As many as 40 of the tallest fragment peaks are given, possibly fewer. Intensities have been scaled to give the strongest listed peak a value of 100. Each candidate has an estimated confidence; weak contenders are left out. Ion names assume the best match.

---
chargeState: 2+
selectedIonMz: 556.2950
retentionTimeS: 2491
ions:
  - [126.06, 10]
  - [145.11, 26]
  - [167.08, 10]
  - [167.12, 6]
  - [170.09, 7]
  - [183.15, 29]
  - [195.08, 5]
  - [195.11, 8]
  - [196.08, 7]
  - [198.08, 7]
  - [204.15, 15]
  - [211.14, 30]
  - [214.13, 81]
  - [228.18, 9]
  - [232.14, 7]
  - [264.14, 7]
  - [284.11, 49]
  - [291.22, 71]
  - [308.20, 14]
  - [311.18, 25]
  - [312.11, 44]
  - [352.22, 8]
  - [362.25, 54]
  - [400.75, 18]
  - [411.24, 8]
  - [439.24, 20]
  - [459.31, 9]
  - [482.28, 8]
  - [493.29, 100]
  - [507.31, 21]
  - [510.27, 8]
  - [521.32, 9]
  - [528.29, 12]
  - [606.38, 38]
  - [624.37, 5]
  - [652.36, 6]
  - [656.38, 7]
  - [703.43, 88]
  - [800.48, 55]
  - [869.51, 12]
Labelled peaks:
y1: 291.22
y2: 362.25
y3: 493.29
y4: 606.38
y5: 703.43
y5²⁺: 352.22
y6: 800.48
y6²⁺: 400.75
b1: 312.11
b2-H3PO4: 311.18
b4-H3PO4: 521.32
b5-H3PO4: 652.36
a1: 284.11
precursor-H3PO4²⁺: 507.31
int(PP-CO): 167.12
int(PL-CO): 183.15
int(PP): 195.11
int(PL): 211.14
int(PPL): 308.20
int(PPLM): 439.24
int(PPLMA): 510.27
Top hit: [+144.1021]-S[+79.9663]PPLMAK[+144.1021]
Confidence: 99%
Modified residues: an iTRAQ 4-plex tag on the N-terminus, phosphorylation on S1 and an iTRAQ 4-plex tag on K7
Formula: C41[13C]6H83N10[15N]2O14PS
Explained intensity: 73%
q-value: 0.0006
Protein: DENN domain-containing protein 4C (DENND4C, Q5VZ89)
Residues: 741-747
Species: Homo sapiens
Observed mass: 1110.575 Da
Stretches of unproven order: none

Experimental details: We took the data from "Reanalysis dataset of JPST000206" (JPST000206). The sample comes from Homo sapiens. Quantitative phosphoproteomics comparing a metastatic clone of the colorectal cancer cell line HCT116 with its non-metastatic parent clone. Conditions of this sample: strain: HCT116; material: cells; extract: IMAC phosphopeptide enrichment; itraq mix: metastatic clone (116, 117) and non-metastatic parent clone (114, 115). The protein sample was treated with trypsin for digestion. Mass spectrometer: LTQ Orbitrap Velos.